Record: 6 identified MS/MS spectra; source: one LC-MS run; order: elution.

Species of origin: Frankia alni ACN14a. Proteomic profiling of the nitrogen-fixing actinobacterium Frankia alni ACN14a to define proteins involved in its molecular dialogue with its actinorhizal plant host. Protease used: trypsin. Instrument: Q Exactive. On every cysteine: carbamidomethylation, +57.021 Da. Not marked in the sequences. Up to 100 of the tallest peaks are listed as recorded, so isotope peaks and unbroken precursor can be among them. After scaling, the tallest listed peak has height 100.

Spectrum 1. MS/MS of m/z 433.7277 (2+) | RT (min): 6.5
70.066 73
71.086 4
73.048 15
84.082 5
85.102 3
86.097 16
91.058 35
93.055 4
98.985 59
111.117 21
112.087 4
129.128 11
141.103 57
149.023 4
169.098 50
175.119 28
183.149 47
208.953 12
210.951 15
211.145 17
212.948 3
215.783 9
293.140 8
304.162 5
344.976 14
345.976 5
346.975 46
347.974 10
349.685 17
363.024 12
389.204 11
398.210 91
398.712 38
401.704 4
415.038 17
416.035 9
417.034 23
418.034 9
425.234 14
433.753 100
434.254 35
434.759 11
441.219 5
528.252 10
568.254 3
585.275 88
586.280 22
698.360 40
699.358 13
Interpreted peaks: 175.12 y(1) +R, 304.16 y(2) +E, 441.22 y(3) +H, 528.25 y(4) +S, 585.28 y(5) +G, 293.14 y(5)^2+, 698.36 y(6) +L, 349.69 y(6)^2+, 398.21 y(7)^2+ +P, 169.10 b(2) +AP, 568.25 y(5)-17, 389.20 y(7)-18^2+, 141.10 a(2), 183.15 int PL-28, 211.15 int PL, 70.07 imm(P), 86.10 imm(L/I), 112.09 imm(R-17), 398.71 y(7)^2+ isotope, 586.28 y(5) isotope, 699.36 y(6) isotope
Rank 1: APLGSHER
ID confidence: very strong, 99%
Alternatives: nothing close
Monoisotopic mass: 865.4406 Da | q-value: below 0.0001

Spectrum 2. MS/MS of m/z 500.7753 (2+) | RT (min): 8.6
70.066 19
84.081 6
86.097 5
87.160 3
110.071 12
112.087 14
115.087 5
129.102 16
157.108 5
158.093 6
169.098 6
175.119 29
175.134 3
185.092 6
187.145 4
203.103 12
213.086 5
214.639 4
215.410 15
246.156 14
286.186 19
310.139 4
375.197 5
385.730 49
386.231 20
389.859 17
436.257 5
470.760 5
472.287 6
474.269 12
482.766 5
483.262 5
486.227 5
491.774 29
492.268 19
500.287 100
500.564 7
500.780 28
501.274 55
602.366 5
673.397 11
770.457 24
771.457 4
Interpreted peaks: 175.12 y(1) +R, 246.16 y(2) +A, 375.20 y(3) +E, 474.27 y(4) +V, 602.37 y(5) +K, 673.40 y(6) +A, 770.46 y(7) +P, 385.73 y(7)^2+, 436.26 y(8)^2+ +T, 157.11 y(1)-18, 158.09 y(1)-17, 213.09 b(2)-18, 310.14 b(3)-18, 203.10 a(2), 491.77 p-18^2+, 492.27 p-17^2+, 500.78 p^2+, 169.10 int PA, 70.07 imm(P), 84.08 imm(K-17), 112.09 imm(R-17), 386.23 y(7)^2+ isotope, 771.46 y(7) isotope
Rank 1: ETPAKVEAR
ID confidence: very strong, 99%
Alternatives: nothing close
Monoisotopic mass: 999.5349 Da | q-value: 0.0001

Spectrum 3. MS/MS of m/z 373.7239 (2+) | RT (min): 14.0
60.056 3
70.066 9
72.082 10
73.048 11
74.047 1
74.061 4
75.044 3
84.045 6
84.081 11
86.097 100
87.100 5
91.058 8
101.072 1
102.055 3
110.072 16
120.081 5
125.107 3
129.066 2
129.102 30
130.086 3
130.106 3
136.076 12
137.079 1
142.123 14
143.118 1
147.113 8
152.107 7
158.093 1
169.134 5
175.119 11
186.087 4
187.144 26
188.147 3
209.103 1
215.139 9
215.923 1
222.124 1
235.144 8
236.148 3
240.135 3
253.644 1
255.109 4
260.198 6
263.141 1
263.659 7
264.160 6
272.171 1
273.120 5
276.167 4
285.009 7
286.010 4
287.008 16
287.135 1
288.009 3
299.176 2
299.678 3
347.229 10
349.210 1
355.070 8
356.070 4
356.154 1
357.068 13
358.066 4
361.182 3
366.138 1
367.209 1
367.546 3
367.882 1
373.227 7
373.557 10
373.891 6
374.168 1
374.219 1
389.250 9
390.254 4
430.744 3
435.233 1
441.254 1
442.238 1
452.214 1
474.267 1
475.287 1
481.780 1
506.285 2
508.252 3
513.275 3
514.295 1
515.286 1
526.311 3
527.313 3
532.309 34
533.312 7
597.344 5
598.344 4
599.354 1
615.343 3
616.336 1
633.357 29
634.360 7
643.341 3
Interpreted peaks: 147.11 y(1) +K, 260.20 y(2) +L, 347.23 y(3) +S, 475.29 y(4) +Q, 532.31 y(5) +G, 633.36 y(6) +T, 215.14 b(2) +LT, 129.10 y(1)-18, 130.09 y(1)-17, 514.30 y(5)-18, 515.29 y(5)-17, 615.34 y(6)-18, 616.34 y(6)-17, 187.14 a(2), 158.09 int GQ-28, 186.09 int GQ, 255.11 int GQS-18, 273.12 int GQS, 287.14 int TGQ, 374.17 int TGQS, 74.06 imm(T), 84.05 imm(Q-17), 84.08 imm(K-17), 86.10 imm(L/I), 101.07 imm(Q), 87.10 imm(L/I) isotope, 130.11 y(1)-18 isotope, 188.15 a(2) isotope, 533.31 y(5) isotope, 634.36 y(6) isotope
Rank 1: LTGQSLK
ID confidence: very strong, 99%
Alternatives: nothing close
Monoisotopic mass: 745.4334 Da | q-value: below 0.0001

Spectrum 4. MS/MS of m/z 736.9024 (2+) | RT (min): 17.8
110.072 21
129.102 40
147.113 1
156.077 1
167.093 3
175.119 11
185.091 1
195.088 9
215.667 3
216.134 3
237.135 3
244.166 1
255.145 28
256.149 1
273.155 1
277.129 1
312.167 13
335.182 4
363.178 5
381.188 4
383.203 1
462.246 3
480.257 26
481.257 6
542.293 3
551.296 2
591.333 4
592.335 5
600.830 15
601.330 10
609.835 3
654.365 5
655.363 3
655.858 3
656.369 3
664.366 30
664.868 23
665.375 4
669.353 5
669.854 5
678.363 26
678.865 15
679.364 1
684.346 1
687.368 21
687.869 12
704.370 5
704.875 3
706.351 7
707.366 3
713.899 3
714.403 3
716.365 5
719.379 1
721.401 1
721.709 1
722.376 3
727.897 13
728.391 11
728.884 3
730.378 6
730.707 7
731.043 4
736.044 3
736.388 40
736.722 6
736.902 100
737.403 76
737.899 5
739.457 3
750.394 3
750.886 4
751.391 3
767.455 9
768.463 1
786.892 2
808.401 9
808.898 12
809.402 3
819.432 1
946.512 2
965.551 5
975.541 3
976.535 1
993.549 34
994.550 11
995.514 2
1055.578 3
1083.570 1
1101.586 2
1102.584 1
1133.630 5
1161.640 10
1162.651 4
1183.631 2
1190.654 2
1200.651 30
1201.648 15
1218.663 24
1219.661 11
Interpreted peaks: 255.15 y(2) +HV, 312.17 y(3) +G, 383.20 y(4) +A, 480.26 y(5) +P, 706.35 y(7) +PE, 819.43 y(8) +L, 975.54 y(9) +R, 1200.65 y(11) +PQ, 600.83 y(11)^2+, 273.16 b(3) +GSK, 654.37 b(6) +PQR, 767.46 b(7) +L, 993.55 b(9) +PE, 1161.64 b(11) +PA, 1218.66 b(12) +G, 609.84 b(12)^2+, 678.36 b(13)^2+ +H, 237.14 y(2)-18, 1183.63 y(11)-17, 656.37 y(12)-17^2+, 669.35 b(13)-18^2+, 739.46 a(7), 965.55 a(9), 727.90 p-18^2+, 736.90 p^2+, 167.09 int GH-28, 195.09 int GH, 216.13 int SK, 363.18 int PAGH, 721.40 int PQRLPE, 110.07 imm(H), 256.15 y(2) isotope, 481.26 y(5) isotope, 601.33 y(11)^2+ isotope, 655.36 b(6) isotope, 669.85 b(13)-18^2+ isotope, 678.87 b(13)^2+ isotope, 679.36 b(13)^2+ 2nd isotope, 737.40 p^2+ isotope, 737.90 p^2+ 2nd isotope, 768.46 b(7) isotope, 994.55 b(9) isotope, 1162.65 b(11) isotope, 1201.65 y(11) isotope, 1219.66 b(12) isotope
Rank 1: GSKPQRLPEPAGHV
ID confidence: very strong, 99%
Alternatives: nothing close
Monoisotopic mass: 1471.7896 Da | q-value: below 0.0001

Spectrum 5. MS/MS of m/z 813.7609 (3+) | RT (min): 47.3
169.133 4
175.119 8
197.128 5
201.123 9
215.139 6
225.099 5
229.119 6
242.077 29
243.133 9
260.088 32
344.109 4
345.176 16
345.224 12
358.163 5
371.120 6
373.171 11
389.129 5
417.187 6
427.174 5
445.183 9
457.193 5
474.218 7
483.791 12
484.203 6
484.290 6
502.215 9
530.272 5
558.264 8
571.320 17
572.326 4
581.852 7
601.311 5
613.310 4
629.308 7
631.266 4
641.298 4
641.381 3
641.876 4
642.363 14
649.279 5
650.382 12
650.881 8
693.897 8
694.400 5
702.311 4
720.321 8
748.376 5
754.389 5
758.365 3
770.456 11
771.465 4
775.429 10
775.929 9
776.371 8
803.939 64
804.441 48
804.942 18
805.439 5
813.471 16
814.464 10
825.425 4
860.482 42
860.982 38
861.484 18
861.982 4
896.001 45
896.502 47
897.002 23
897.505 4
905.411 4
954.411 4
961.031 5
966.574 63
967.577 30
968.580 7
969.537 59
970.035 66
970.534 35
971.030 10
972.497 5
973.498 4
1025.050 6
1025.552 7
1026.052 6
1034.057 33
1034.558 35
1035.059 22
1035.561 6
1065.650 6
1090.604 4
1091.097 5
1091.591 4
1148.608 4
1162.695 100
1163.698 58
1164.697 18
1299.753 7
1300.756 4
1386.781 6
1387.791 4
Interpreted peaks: 175.12 y(1) +R, 345.22 y(3) +GI, 571.32 y(5) +PE, 642.36 y(6) +A, 770.46 y(7) +K, 966.57 y(9) +PV, 483.79 y(9)^2+, 1065.65 y(10) +V, 1162.70 y(11) +P, 581.85 y(11)^2+, 1299.75 y(12) +H, 650.38 y(12)^2+, 1386.78 y(13) +S, 693.90 y(13)^2+, 775.43 y(14)^2+ +Y, 803.94 y(15)^2+ +G, 860.48 y(16)^2+ +L, 896.00 y(17)^2+ +A, 969.54 y(18)^2+ +F, 1034.06 y(19)^2+ +E, 1090.60 y(20)^2+ +L, 260.09 b(3) +GSD, 373.17 b(4) +L, 502.22 b(5) +E, 649.28 b(6) +F, 720.32 b(7) +A, 641.38 y(12)-18^2+, 1025.05 y(19)-18^2+, 242.08 b(3)-18, 484.20 b(5)-18, 702.31 b(7)-18, 345.18 a(4), 474.22 a(5), 169.13 int PV-28, 197.13 int PV, 201.12 int DL-28, 215.14 int LE-28, 225.10 int SH, 229.12 int DL, 243.13 int LE, 358.16 int DLE, 445.18 int GYSH, 484.29 y(9)^2+ isotope, 572.33 y(5) isotope, 650.88 y(12)^2+ isotope, 694.40 y(13)^2+ isotope, 771.47 y(7) isotope, 775.93 y(14)^2+ isotope, 804.44 y(15)^2+ isotope, 804.94 y(15)^2+ 2nd isotope, 805.44 y(15)^2+ 3rd isotope, 860.98 y(16)^2+ isotope, 861.48 y(16)^2+ 2nd isotope, 861.98 y(16)^2+ 3rd isotope, 896.50 y(17)^2+ isotope, 897.00 y(17)^2+ 2nd isotope, 897.51 y(17)^2+ 3rd isotope, 967.58 y(9) isotope, 968.58 y(9) 2nd isotope, 970.04 y(18)^2+ isotope, 970.53 y(18)^2+ 2nd isotope, 971.03 y(18)^2+ 3rd isotope, 1025.55 y(19)-18^2+ isotope, 1026.05 y(19)-18^2+ 2nd isotope, 1034.56 y(19)^2+ isotope, 1035.06 y(19)^2+ 2nd isotope, 1035.56 y(19)^2+ 3rd isotope, 1091.10 y(20)^2+ isotope, 1091.59 y(20)^2+ 2nd isotope, 1163.70 y(11) isotope, 1164.70 y(11) 2nd isotope, 1300.76 y(12) isotope, 1387.79 y(13) isotope
Rank 1: GSDLEFALGYSHPVPVKAPEGIR
ID confidence: very strong, 99%
Alternatives: nothing close
Monoisotopic mass: 2438.2594 Da | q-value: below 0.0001

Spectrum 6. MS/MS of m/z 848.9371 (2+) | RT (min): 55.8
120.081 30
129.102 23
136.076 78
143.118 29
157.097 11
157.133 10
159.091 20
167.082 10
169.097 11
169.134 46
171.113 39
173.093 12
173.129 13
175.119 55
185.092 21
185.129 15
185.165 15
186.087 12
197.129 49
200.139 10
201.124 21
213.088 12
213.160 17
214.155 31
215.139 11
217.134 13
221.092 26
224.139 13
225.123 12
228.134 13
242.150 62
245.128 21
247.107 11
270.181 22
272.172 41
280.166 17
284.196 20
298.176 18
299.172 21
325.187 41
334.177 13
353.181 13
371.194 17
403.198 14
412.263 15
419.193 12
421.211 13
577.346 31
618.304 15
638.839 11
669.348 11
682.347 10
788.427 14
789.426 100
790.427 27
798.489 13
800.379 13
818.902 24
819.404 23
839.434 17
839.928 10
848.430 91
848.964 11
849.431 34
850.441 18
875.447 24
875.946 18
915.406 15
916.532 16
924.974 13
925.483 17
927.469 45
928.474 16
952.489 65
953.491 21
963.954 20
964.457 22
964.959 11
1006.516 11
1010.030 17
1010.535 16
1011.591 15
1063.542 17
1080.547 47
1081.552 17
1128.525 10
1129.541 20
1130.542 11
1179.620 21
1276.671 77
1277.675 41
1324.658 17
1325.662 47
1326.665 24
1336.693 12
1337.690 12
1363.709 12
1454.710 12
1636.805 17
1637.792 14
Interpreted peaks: 175.12 y(1) +R, 577.35 y(5), 789.43 y(7) +PD, 952.49 y(8) +Y, 1080.55 y(9) +Q, 1179.62 y(10) +V, 1276.67 y(11) +P, 638.84 y(11)^2+, 1363.71 y(12) +S, 221.09 b(2) +YG, 334.18 b(3) +L, 421.21 b(4) +S, 403.20 b(4)-18, 280.17 int LSP-18, 298.18 int LSP, 325.19 int PVQ, 120.08 imm(F), 136.08 imm(Y), 790.43 y(7) isotope, 953.49 y(8) isotope, 1081.55 y(9) isotope, 1277.68 y(11) isotope
Rank 1: YGLSPVQYPDFAALR
ID confidence: very strong, 99%
Alternatives: nothing close
Monoisotopic mass: 1695.8621 Da | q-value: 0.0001